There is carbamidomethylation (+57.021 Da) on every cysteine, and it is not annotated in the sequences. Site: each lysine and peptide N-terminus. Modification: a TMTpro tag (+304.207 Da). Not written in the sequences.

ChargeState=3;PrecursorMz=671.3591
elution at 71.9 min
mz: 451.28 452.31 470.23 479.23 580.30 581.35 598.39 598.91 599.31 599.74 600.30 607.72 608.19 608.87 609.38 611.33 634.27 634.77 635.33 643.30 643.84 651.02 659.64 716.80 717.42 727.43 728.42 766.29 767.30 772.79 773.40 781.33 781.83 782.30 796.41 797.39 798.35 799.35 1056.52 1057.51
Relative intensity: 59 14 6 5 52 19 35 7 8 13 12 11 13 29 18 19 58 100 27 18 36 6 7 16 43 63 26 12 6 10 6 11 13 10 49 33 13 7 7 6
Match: YDNVPYGTAFEK (near certain)
Formula: C81[13C]14H140N16[15N]4O27
Calculated mass: 2011.0548 Da
Precursor mass error: +0.3 ppm
Share of listed intensity explained: 52%
Neutral mass: 2011.055 Da
Residues whose order the peaks leave open: D2-V4, P5-Y6, G7-T8
Ions assigned:
  451.28 y1
  452.31 y1 13C
  479.23 y6 2+
  580.30 y2
  581.35 y2 13C
  598.91 b8-H2O 2+
  600.30 y8-NH3 2+ or y8-H2O 2+
  607.72 b8 2+
  608.87 y8 2+
  634.27 b9-H2O 2+
  643.30 b9 2+
  716.80 b10 2+
  727.43 y3
  728.42 y3 13C
  773.40 y11 2+
  781.83 b11 2+
  796.41 b4
  1056.52 b6

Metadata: Species: Streptomyces formicae. Sample conditions: material: whole-cell biomass; medium: SFM agar; time: 5 days growth. Peptides were produced with trypsin as the protease. Instrument: Orbitrap Eclipse (fragmentation by CID). Fragment masses are of low resolution, good to about 0.5 m/z.